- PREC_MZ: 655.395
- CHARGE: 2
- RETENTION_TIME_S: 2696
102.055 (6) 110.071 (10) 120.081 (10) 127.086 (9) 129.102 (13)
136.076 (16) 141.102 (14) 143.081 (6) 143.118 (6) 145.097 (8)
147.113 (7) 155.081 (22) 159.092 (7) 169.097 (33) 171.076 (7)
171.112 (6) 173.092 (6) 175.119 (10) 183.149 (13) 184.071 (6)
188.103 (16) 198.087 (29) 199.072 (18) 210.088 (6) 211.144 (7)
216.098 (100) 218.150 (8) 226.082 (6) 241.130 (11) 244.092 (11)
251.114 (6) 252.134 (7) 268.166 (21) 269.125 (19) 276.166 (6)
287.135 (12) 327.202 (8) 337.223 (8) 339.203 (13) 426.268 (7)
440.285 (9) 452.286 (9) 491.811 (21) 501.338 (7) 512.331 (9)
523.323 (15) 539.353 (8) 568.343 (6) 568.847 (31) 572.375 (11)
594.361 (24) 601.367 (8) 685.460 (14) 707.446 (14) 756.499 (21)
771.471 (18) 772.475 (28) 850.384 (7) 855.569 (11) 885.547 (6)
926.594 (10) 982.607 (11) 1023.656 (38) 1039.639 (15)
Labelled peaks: 129.102 is y1-18; 147.113 is y1; 188.103 is a2; 198.087 is b2-18; 199.072 is b2-17; 216.098 is b2; 218.150 is y2; 268.166 is int. PAV; 269.125 is b3-18; 287.135 is b3; 327.202 is int. ALAA; 339.203 is int. APAV; 452.286 is int. PAVAL; 501.338 is y5; 512.331 is y11^2; 523.323 is int. PAVALA; 572.375 is y6; 685.460 is y7; 756.499 is y8; 855.569 is y9; 926.594 is y10; 1023.656 is y11
Peptide: NTAPAVALAALVAK
Confidence in the match: 99%
Modifications: none | Molecular formula: C59H104N16O17 | Monoisotopic mass: 1308.7765 Da | Intensity explained: 46% | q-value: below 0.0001 | From protein: mannose-1-phosphate guanylyltransferase (C3N96_21835, A0A5W7MT54) | Residues: 90-103

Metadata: The sample material stems from Salmonella enterica subsp. enterica serovar Cerro. Digestion of the proteins employed trypsin. Note that the instrument was Q Exactive.